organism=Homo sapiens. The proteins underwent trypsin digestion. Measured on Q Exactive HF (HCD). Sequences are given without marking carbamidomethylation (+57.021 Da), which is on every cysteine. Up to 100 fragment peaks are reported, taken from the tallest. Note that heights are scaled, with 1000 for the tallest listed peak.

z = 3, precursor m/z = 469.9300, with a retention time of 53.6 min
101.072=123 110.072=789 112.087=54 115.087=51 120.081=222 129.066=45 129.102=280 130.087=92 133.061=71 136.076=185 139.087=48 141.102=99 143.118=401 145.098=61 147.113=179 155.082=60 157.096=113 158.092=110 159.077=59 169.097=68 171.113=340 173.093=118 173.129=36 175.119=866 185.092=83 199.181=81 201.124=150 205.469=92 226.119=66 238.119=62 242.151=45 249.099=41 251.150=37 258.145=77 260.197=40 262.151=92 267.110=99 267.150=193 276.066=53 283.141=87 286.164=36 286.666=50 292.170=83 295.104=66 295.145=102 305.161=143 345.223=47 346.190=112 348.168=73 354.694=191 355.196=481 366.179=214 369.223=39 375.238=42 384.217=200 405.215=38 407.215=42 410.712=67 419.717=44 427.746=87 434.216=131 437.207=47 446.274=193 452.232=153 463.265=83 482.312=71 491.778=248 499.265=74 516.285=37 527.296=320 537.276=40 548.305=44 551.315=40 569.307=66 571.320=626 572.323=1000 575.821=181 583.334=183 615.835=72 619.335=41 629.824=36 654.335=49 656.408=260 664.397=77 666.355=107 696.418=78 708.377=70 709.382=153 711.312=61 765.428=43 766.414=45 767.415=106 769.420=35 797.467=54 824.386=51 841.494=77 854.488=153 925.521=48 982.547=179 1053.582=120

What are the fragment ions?
175.119 [y1+ +R], 262.151 [y2+ +S], 375.238 [y3+ +L], 446.274 [y4+ +A], 583.334 [y5+ +H], 292.170 [y5++], 696.418 [y6+ +L], 797.467 [y7+ +T], 854.488 [y8+ +G], 427.746 [y8++], 925.521 [y9+ +A], 463.265 [y9++], 982.547 [y10+ +G], 491.778 [y10++], 1053.582 [y11+ +A], 527.296 [y11++], 575.821 [y12++ +P], 384.217 [y12+++], 619.335 [y13++ +S], 171.113 [b2+ +VA], 258.145 [b3+ +S], 355.196 [b4+ +P], 158.092 [y1-NH3+], 143.118 [a2+], 226.119 [internal-PAG], 110.072 [immonium H], 112.087 [immonium R-NH3]

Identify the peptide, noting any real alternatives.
{"VASPAGAGTLHALSR": "firm"}